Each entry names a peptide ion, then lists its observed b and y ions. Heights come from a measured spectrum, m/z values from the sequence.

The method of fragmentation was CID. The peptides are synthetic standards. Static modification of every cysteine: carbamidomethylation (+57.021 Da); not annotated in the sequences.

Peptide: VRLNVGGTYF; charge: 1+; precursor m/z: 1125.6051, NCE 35
1. 369.261  2 "b3"
2. 483.304  31 "b4"
3. 544.240  1 "y5"
4. 582.372  11 "b5"
5. 639.394  20 "b6"
6. 643.309  10 "y6"
7. 696.415  11 "b7"
8. 757.352  5 "y7"
9. 797.463  12 "b8"
10. 870.436  9 "y8"
11. 960.526  100 "b9"
12. 1026.537  17 "y9"

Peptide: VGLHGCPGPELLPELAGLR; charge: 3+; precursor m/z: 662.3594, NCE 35
1. 204.124  1 "b4^2+"
2. 270.181  1 "b3"
3. 288.203  1 "y2"
4. 312.650  1 "b6^2+"
5. 329.698  1 "y6^2+"
6. 345.224  4 "y3"
7. 361.176  1 "b7^2+"
8. 378.224  19 "y7^2+"
9. 389.687  1 "b8^2+"
10. 407.240  1 "b4"
11. 416.262  4 "y4"
12. 434.766  2 "y8^2+"
13. 464.262  1 "b5"
14. 502.735  5 "b10^2+"
15. 529.346  6 "y5"
16. 559.277  43 "b11^2+"
17. 604.356  4 "y11^2+"
18. 615.819  68 "b12^2+"
19. 624.292  4 "b6"
20. 658.388  1 "y6"
21. 681.393  4 "y13^2+"
22. 721.345  1 "b7"
23. 728.866  2 "b14^2+"
24. 755.441  100 "y7"
25. 761.408  1 "y14^2+"
26. 778.366  2 "b8"
27. 785.408  4 "b15^2+"
28. 789.919  1 "y15^2+"
29. 820.927  10 "b16^2+"
30. 849.438  1 "b17^2+"
31. 868.525  8 "y8"
32. 905.980  1 "b18^2+"
33. 914.991  1 "y17^2+"
34. 943.501  1 "y18^2+"
35. 981.609  2 "y9"
36. 1004.462  2 "b10"
37. 1110.652  1 "y10"
38. 1117.546  5 "b11"
39. 1207.704  1 "y11"
40. 1230.630  8 "b12"
41. 1569.809  1 "b15"

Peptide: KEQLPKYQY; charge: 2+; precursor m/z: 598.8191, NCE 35
1. 182.081  2 "y1"
2. 250.147  1 "b4^2+"
3. 258.145  12 "b2"
4. 298.674  1 "b5^2+"
5. 301.153  1 "y4^2+"
6. 310.140  7 "y2"
7. 349.679  1 "y5^2+"
8. 362.721  1 "b6^2+"
9. 386.203  5 "b3"
10. 406.221  1 "y6^2+"
11. 444.253  4 "b7^2+"
12. 470.250  1 "y7^2+"
13. 473.203  9 "y3"
14. 499.287  77 "b4"
15. 508.282  23 "b8^2+"
16. 534.772  1 "y8^2+"
17. 601.298  1 "y4"
18. 698.351  100 "y5"
19. 724.435  24 "b6"
20. 811.435  20 "y6"
21. 887.499  24 "b7"
22. 939.493  12 "y7"
23. 1015.557  3 "b8"
24. 1068.536  28 "y8"

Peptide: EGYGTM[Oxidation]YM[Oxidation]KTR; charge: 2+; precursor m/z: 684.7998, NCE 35
1. 276.167  48 "y2"
2. 350.135  7 "b3"
3. 357.684  1 "y5^2+"
4. 404.262  47 "y3"
5. 407.156  3 "b4"
6. 431.202  7 "y6^2+"
7. 481.725  17 "y7^2+"
8. 508.204  5 "b5"
9. 510.236  75 "y8^2+"
10. 547.220  2 "b9^2+"
11. 551.297  33 "y4"
12. 591.768  100 "y9^2+"
13. 655.239  15 "b6"
14. 714.360  55 "y5"
15. 818.303  3 "b7"
16. 861.396  43 "y6"
17. 962.443  33 "y7"
18. 965.338  7 "b8"
19. 1019.465  58 "y8"
20. 1093.433  13 "b9"
21. 1182.528  4 "y9"
22. 1194.481  9 "b10"
23. 1239.550  3 "y10"

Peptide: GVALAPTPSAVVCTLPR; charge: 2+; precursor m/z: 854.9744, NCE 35
1. 272.172  1 "y2"
2. 341.218  3 "b4"
3. 385.256  1 "y3"
4. 412.255  15 "b5"
5. 458.258  1 "y8^2+"
6. 486.303  1 "y4"
7. 509.308  1 "b6"
8. 550.300  5 "y10^2+"
9. 600.824  1 "y11^2+"
10. 610.356  4 "b7"
11. 646.334  3 "y5"
12. 649.350  19 "y12^2+"
13. 684.869  17 "y13^2+"
14. 707.409  1 "b8"
15. 741.411  4 "y14^2+"
16. 745.403  3 "y6"
17. 776.929  4 "y15^2+"
18. 794.441  1 "b9"
19. 826.464  1 "y16^2+"
20. 844.471  2 "y7"
21. 865.478  1 "b10"
22. 915.508  1 "y8"
23. 964.546  2 "b11"
24. 1002.540  1 "y9"
25. 1063.615  2 "b12"
26. 1099.593  17 "y10"
27. 1200.641  3 "y11"
28. 1223.645  1 "b13"
29. 1297.693  100 "y12"
30. 1324.693  1 "b14"
31. 1368.730  10 "y13"
32. 1437.777  3 "b15"
33. 1481.814  1 "y14"
34. 1552.852  1 "y15"